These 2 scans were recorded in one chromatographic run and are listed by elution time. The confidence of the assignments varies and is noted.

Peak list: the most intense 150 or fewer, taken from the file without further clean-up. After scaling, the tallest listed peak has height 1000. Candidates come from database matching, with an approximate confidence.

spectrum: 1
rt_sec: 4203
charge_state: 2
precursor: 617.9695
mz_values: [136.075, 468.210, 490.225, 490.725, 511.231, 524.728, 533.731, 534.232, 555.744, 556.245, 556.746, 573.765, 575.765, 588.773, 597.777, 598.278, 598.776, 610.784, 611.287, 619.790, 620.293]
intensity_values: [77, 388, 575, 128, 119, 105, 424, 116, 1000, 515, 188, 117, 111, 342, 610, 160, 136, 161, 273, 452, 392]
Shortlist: unknown

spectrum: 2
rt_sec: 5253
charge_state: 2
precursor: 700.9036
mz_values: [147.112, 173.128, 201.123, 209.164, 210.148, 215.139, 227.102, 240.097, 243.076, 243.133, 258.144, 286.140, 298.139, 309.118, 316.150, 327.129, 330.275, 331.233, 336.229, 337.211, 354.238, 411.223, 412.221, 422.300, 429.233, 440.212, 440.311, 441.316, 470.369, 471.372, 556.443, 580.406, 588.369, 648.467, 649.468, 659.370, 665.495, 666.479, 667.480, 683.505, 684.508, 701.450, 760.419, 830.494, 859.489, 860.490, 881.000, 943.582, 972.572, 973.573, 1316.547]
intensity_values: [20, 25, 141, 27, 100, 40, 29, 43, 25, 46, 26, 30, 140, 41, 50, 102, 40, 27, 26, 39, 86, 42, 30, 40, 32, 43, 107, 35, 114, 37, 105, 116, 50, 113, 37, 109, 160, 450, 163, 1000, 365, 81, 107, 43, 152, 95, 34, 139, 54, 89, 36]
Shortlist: no confident match

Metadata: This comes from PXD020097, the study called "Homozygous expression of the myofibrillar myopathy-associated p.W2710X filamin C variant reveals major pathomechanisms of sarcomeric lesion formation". The sample originates from Mus musculus. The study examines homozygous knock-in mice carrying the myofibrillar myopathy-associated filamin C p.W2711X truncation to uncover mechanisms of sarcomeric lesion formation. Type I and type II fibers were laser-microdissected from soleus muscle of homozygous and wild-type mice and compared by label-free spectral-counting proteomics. For digestion, trypsin was used. The data come from Q Exactive.